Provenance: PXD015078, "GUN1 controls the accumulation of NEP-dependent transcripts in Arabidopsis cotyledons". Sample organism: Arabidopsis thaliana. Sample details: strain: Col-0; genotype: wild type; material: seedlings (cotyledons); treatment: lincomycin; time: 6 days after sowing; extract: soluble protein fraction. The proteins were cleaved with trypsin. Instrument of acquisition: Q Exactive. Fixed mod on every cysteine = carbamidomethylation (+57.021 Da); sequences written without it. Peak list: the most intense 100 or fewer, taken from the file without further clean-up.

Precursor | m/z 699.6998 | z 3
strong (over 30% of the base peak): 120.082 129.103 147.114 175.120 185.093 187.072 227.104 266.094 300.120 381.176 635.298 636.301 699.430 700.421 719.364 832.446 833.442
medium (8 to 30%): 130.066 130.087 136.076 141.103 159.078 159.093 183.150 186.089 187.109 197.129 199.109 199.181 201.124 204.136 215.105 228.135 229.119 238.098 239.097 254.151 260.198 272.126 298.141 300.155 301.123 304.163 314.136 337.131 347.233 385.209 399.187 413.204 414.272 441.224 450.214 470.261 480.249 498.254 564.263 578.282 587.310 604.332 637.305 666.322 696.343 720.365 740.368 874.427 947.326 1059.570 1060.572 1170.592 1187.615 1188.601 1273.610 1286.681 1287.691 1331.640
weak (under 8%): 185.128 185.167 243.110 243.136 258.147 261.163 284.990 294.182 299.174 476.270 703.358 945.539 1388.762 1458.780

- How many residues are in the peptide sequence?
  19 residues long.

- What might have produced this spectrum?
  [+42.0106]-AADLPEATVQNILDQESLK 0.99

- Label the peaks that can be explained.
  129.103 y1-H2O | 130.087 y1-NH3 | 147.114 y1 | 185.093 b2 | 260.198 y2 | 272.126 a3 | 298.141 int PEA | 300.120 b3 | 300.155 int ADL | 301.123 b3+i | 347.233 y3 | 385.209 a4 | 399.187 int PEAT | 413.204 b4 | 470.261 int ILDQ | 476.270 y4 | 498.254 int PEATV | 587.310 y5-NH3 | 604.332 y5 | 719.364 y6 | 720.365 y6+i | 832.446 y7 | 833.442 y7+i | 945.539 y8 | 1059.570 y9 | 1060.572 y9+i | 1170.592 y10-NH3 | 1187.615 y10 | 1286.681 y11 | 1287.691 y11+i | 1458.780 y13

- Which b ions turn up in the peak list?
  b2, b3 and b4.

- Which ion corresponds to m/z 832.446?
  m/z 832.446: y7, the last 7 residues (LDQESLK), charge 1+.